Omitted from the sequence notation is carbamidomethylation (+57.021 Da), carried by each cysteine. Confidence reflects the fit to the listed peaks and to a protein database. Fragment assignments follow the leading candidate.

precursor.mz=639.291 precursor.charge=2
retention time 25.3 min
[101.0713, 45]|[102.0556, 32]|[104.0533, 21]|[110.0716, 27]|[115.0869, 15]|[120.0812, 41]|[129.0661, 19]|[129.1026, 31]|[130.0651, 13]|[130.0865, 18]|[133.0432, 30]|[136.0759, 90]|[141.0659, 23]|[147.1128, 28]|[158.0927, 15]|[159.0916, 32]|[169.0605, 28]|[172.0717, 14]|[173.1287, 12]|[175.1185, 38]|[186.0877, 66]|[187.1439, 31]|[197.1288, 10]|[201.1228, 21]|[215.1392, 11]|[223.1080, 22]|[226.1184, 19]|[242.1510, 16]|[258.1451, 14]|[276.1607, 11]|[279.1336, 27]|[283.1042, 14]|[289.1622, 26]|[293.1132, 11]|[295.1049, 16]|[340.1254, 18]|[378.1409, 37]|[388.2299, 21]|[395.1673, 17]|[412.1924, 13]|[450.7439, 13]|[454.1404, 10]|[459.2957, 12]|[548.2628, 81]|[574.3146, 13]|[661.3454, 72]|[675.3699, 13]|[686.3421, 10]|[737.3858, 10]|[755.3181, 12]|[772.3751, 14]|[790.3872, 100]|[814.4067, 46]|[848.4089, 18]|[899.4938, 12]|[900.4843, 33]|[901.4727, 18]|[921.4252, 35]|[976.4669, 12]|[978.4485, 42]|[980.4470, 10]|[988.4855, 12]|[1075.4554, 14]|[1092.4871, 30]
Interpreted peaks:
* 790.39 = y6
* 548.26 = y4
* 661.35 = y5
* 186.09 = b2
* 978.45 = y8
* 175.12 = y1
* 921.43 = y7
* 102.06 = imm. E
* 133.04 = imm. C(cam)
* 1092.49 = y9
* 169.06 = b2-NH3
* 289.16 = y2
* 388.23 = y3
* 104.05 = imm. M
* 340.13 = b4-NH3
* 158.09 = a2
* 283.10 = b3-NH3
* 772.38 = y6-H2O
* 1075.46 = y9-NH3
Assignment: ANNGMEICVNR
Reliability: 0.99
Mods: only the fixed ones; Molecular formula: C49H84N18O18S2; Intensity explained: 43%; Bond coverage: 9 of 10; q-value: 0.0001; Order taken from the database: A1-N2
Looks chimeric with: TIREEGQISPQTDAQLK/3 at m/z 638.67, with y1 147.11, b2 215.14, y4 459.30, y6 675.37, b6 686.34, b7 814.41, y8 900.48

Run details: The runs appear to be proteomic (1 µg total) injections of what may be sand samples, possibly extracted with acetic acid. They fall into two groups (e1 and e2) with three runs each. The proteins had been digested by trypsin. Method used for fragmentation: HCD.